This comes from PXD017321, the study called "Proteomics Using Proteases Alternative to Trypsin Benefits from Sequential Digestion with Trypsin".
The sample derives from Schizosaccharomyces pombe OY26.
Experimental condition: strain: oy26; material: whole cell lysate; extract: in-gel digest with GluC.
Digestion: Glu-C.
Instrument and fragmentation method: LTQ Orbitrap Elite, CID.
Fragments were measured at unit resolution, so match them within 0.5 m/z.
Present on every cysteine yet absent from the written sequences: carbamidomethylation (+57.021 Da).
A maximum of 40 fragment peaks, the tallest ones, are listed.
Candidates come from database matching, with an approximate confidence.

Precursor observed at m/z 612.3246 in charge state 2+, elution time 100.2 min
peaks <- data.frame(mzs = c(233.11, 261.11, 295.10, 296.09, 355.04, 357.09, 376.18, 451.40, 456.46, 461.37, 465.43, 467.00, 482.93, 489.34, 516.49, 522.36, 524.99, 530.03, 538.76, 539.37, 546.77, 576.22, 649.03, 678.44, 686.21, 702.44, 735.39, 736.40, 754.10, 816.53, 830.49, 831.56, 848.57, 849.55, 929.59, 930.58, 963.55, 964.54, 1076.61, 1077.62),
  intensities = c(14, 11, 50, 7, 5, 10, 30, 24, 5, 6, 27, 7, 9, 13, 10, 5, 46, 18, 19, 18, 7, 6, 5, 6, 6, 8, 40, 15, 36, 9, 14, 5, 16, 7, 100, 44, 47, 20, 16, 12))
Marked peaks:
ion	m/z
a2	233.11
b2	261.11
y2	295.10
b3	376.18
a4	461.37
b8^2	465.43
b4	489.34
y4	522.36
b9^2	538.76
y9-18^2	546.77
y5	678.44
b6	702.44
y6	735.39
y6 iso1	736.40
b7	830.49
b7 iso1	831.56
y7	848.57
y7 iso1	849.55
b8	929.59
b8 iso1	930.58
y8	963.55
y8 iso1	964.54
b9	1076.61
b9 iso1	1077.62
Candidate: LFDLGRQVFE, probability 99%
PTMs: none
Molecular formula: C57H86N14O16
Monoisotopic mass: 1222.6346 Da
Error: +0.0 ppm
Cleavages seen: 8 of 9
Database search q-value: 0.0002
Protein match: Thiamine-repressible acid phosphatase pho4 (pho4, Q01682)
Protein positions: 138-147